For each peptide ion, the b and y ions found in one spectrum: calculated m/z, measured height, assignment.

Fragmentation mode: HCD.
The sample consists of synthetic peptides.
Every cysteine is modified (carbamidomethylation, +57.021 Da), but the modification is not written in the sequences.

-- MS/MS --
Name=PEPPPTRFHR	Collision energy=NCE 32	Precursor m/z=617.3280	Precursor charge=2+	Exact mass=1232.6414
| m/z | relative abundance | annotation |
| :--- | :--- | :--- |
| 504.2803 | 999 | y8²⁺ |
| 175.1190 | 100 | y1 |
| 227.1026 | 50 | b2 |
| 455.7539 | 40 | y7²⁺ |
| 1059.5370 | 40 | b9 |
| 1007.5533 | 30 | y8 |
| 910.5006 | 20 | y7 |
| 568.8016 | 10 | y9²⁺ |
| 813.4478 | 10 | y6 |

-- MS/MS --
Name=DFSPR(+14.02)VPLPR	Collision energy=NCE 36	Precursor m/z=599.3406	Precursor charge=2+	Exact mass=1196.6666
| m/z | relative abundance | annotation |
| :--- | :--- | :--- |
| 541.8271 | 999 | y9²⁺ |
| 482.3085 | 360 | y4 |
| 926.5094 | 200 | b8 |
| 581.3770 | 190 | y5 |
| 263.1026 | 160 | b2 |
| 175.1190 | 130 | y1 |
| 272.1717 | 80 | y2 |
| 424.7769 | 80 | y7²⁺ |
| 716.3726 | 60 | b6 |
| 350.1347 | 40 | b3 |
| 468.2929 | 30 | y8²⁺ |
| 617.3042 | 30 | b5 |
| 1023.5622 | 30 | b9 |
| 358.6899 | 20 | b6²⁺ |
| 407.2163 | 10 | b7²⁺ |

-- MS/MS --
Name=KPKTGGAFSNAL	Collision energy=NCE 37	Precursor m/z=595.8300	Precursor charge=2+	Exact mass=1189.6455
| m/z | relative abundance | annotation |
| :--- | :--- | :--- |
| 787.4461 | 999 | b8 |
| 640.3777 | 979 | b7 |
| 226.1550 | 919 | b2 |
| 988.5211 | 919 | b10 |
| 203.1390 | 879 | y2 |
| 874.4781 | 849 | b9 |
| 494.7642 | 749 | b10²⁺ |
| 132.1019 | 709 | y1 |
| 1059.5582 | 320 | b11 |
| 394.2267 | 310 | b8²⁺ |
| 530.2827 | 260 | b11²⁺ |
| 354.2500 | 240 | b3 |
| 437.7427 | 200 | b9²⁺ |
| 569.3406 | 200 | b6 |
| 1062.5579 | 180 | y11 |
| 317.1819 | 80 | y3 |
| 320.6925 | 70 | b7²⁺ |
| 455.2976 | 70 | b4 |
| 965.5051 | 70 | y10 |
| 404.2140 | 50 | y4 |

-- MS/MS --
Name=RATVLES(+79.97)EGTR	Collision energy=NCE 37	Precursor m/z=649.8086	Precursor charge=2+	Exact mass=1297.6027
| m/z | relative abundance | annotation |
| :--- | :--- | :--- |
| 333.1881 | 999 | y3 |
| 175.1190 | 949 | y1 |
| 541.3456 | 619 | b5 |
| 670.3882 | 480 | b6 |
| 462.2307 | 380 | y4 |
| 428.2616 | 340 | b4 |
| 276.1666 | 110 | y2 |
| 228.1455 | 100 | b2 |
| 329.1932 | 70 | b3 |
| 335.6978 | 30 | b6²⁺ |

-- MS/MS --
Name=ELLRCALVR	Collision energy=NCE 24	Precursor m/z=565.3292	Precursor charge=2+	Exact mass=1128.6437
| m/z | relative abundance | annotation |
| :--- | :--- | :--- |
| 500.8079 | 999 | y8²⁺ |
| 175.1190 | 839 | y1 |
| 955.5394 | 679 | b8 |
| 618.3392 | 280 | y5 |
| 856.4709 | 220 | b7 |
| 243.1339 | 110 | b2 |
| 428.7391 | 110 | b7²⁺ |
| 512.3191 | 90 | b4 |
| 274.1874 | 70 | y2 |
| 458.3085 | 70 | y4 |
| 444.2658 | 60 | y7²⁺ |
| 478.2733 | 60 | b8²⁺ |
| 743.3868 | 60 | b6 |
| 387.2714 | 40 | y3 |
| 387.7238 | 40 | y6²⁺ |

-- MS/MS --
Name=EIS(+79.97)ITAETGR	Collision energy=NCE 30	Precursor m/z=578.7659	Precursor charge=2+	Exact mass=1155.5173
| m/z | relative abundance | annotation |
| :--- | :--- | :--- |
| 634.3155 | 999 | y6 |
| 533.2678 | 410 | y5 |
| 462.2307 | 160 | y4 |
| 333.1881 | 120 | y3 |
| 914.3979 | 110 | y8 |
| 747.3995 | 90 | y7 |
| 175.1190 | 50 | y1 |
| 243.1339 | 50 | b2 |
| 232.1404 | 40 | y2 |
| 410.1323 | 30 | b3 |

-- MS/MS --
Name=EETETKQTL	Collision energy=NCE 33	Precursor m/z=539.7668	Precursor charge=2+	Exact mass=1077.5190
| m/z | relative abundance | annotation |
| :--- | :--- | :--- |
| 590.3508 | 999 | y5 |
| 132.1019 | 849 | y1 |
| 233.1496 | 779 | y2 |
| 820.4411 | 699 | y7 |
| 259.0925 | 659 | b2 |
| 489.3031 | 500 | y4 |
| 719.3934 | 290 | y6 |
| 361.2082 | 240 | y3 |
| 846.3840 | 150 | b7 |
| 360.1401 | 130 | b3 |
| 718.3254 | 90 | b6 |
| 410.7242 | 60 | y7²⁺ |
| 947.4316 | 50 | b8 |

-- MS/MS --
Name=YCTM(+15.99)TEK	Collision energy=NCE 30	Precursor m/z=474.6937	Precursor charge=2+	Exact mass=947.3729
| m/z | relative abundance | annotation |
| :--- | :--- | :--- |
| 625.2861 | 999 | y5 |
| 785.3168 | 719 | y6 |
| 324.1013 | 270 | b2 |
| 147.1128 | 170 | y1 |
| 377.2031 | 150 | y3 |
| 524.2385 | 110 | y4 |
| 393.1620 | 100 | y6²⁺ |
| 276.1554 | 30 | y2 |

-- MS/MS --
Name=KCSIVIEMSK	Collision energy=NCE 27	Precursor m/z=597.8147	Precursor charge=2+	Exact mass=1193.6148
| m/z | relative abundance | annotation |
| :--- | :--- | :--- |
| 1066.5271 | 999 | y9 |
| 906.4965 | 666 | y8 |
| 147.1128 | 400 | y1 |
| 234.1448 | 333 | y2 |
| 365.1853 | 266 | y3 |
| 494.2279 | 266 | y4 |
| 533.7672 | 266 | y9²⁺ |
| 588.3174 | 266 | b5 |
| 289.1329 | 200 | b2 |
| 607.3120 | 200 | y5 |
| 706.3804 | 200 | y6 |
| 830.4440 | 200 | b7 |
| 1048.5166 | 200 | b9 |
| 701.4014 | 133 | b6 |
| 819.4645 | 133 | y7 |
| 961.4846 | 133 | b8 |

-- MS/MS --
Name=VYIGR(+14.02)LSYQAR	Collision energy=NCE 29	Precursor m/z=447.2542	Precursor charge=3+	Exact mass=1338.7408
| m/z | relative abundance | annotation |
| :--- | :--- | :--- |
| 539.3118 | 999 | y9²⁺ |
| 620.8435 | 669 | y10²⁺ |
| 482.7698 | 200 | y8²⁺ |
| 263.1390 | 50 | b2 |
| 175.1190 | 30 | y1 |
| 737.3940 | 30 | y6 |
| 624.3100 | 20 | y5 |
| 483.7740 | 10 | b8²⁺ |
| 537.2780 | 10 | y4 |

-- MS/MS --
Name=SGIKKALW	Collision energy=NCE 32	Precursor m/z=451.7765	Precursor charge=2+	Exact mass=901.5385
| m/z | relative abundance | annotation |
| :--- | :--- | :--- |
| 205.0972 | 999 | y1 |
| 698.4559 | 589 | b7 |
| 645.4083 | 549 | y5 |
| 585.3719 | 450 | b6 |
| 408.2605 | 290 | y7²⁺ |
| 517.3133 | 190 | y4 |
| 514.3348 | 160 | b5 |
| 318.1812 | 150 | y2 |
| 379.7498 | 120 | y6²⁺ |
| 349.7316 | 110 | b7²⁺ |
| 758.4923 | 100 | y6 |
| 145.0608 | 90 | b2 |
| 258.1448 | 50 | b3 |
| 386.2398 | 50 | b4 |
| 323.2078 | 30 | y5²⁺ |